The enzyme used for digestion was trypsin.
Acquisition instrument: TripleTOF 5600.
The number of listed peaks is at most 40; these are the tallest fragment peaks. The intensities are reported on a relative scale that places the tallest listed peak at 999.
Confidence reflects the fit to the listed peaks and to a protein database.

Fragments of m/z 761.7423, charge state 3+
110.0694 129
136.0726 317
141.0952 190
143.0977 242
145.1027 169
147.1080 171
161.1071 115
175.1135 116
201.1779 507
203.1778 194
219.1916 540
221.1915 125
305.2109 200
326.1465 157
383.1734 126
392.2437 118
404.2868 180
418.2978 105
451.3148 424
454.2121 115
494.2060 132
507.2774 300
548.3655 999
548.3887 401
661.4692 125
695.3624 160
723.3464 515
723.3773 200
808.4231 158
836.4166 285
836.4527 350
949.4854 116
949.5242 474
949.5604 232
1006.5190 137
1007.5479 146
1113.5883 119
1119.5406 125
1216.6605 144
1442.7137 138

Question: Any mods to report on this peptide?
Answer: Yes, namely an iTRAQ 8-plex tag on the N-terminus and an iTRAQ 8-plex tag on K15.

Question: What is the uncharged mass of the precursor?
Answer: Take the m/z, subtract 1.00728, multiply what remains by 3, and you get 2282.205 Da.

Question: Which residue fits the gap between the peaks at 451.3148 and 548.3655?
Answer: The gap comes to 97.0507. The residue that fits is proline (P), residue mass 97.0528.

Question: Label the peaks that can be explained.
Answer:
  451.3148 y1 +K(+304.21)
  548.3655 y2 +P
  392.2437 b1 +(+304.21)-S
  507.2774 b2 +D
  723.3464 b4 +SE
  836.4166 b5 +L
  949.5242 b6 +L
  1006.5190 b7 +G
  1442.7137 b11-NH3
  326.1465 internal PNN
  305.2109 cleaved tag

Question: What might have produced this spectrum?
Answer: (+304.21)-SDSELLGPNNQYLPK(+304.21) (confidence 99%)

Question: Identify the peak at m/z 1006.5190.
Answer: Peak at m/z 1006.5190, assigned b7: the first 7 residues (SDSELLG), charge 1+.

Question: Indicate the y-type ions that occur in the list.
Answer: y1 and y2.

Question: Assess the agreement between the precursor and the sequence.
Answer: The calculated m/z comes out at 761.7529, for an error of -13.9 ppm.

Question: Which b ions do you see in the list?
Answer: b1, b2, b4, b5, b6 and b7.